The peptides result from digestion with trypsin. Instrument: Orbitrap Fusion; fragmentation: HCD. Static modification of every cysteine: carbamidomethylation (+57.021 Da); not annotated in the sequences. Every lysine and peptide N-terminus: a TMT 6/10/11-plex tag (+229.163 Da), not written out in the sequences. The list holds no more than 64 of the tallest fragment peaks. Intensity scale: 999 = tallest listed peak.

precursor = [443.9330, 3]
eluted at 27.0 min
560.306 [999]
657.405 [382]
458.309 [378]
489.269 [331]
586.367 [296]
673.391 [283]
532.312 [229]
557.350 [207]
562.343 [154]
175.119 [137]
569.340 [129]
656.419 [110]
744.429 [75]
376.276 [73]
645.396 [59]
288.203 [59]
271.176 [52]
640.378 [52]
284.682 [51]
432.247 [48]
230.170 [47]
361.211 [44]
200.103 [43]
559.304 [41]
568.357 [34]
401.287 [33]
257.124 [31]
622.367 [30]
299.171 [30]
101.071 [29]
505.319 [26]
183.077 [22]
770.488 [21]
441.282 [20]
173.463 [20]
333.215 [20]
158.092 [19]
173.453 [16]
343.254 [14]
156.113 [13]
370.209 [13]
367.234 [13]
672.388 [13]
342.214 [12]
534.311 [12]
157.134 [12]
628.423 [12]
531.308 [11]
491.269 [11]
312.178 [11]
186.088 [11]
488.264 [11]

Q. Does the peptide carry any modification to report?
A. Nope.

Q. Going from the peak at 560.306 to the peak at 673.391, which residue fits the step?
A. Delta = 113.085; match: leucine or isoleucine (L/I) (residue mass 113.084).

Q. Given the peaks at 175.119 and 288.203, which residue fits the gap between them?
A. Gap 113.084: leucine or isoleucine (L/I), residue mass 113.084.

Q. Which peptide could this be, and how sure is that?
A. MAGAIAQGLIR (0.99)

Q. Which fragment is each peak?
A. {"560.31": "b(4)", "657.41": "y(6)", "458.31": "y(4)", "489.27": "b(3)", "586.37": "y(5)", "673.39": "b(5)", "532.31": "a(4)", "175.12": "y(1)", "569.34": "y(5)-NH3", "744.43": "b(6)", "645.40": "a(5)", "288.20": "y(2)", "271.18": "y(2)-NH3", "640.38": "y(6)-NH3", "432.25": "b(2)", "230.17": "cleaved tag", "361.21": "b(1)", "200.10": "int. AQ", "401.29": "y(3)", "257.12": "int. AQG", "299.17": "int. QGL", "101.07": "imm(Q)", "770.49": "y(7)", "441.28": "y(4)-NH3", "333.22": "a(1)", "158.09": "y(1)-NH3", "370.21": "int. IAQG", "186.09": "int. QG"}

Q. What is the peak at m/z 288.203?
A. The ion y(2) gives the peak at m/z 288.203; it corresponds to the last 2 residues (IR), charge 1+.

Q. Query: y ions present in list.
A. y1, y2, y3, y4, y5, y6 and y7.

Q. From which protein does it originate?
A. Pyrroline-5-carboxylate reductase 3 (PYCR3, Q53H96), residues 19 to 29.

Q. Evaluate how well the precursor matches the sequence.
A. The expected m/z is 443.9340, making the error -2.2 ppm.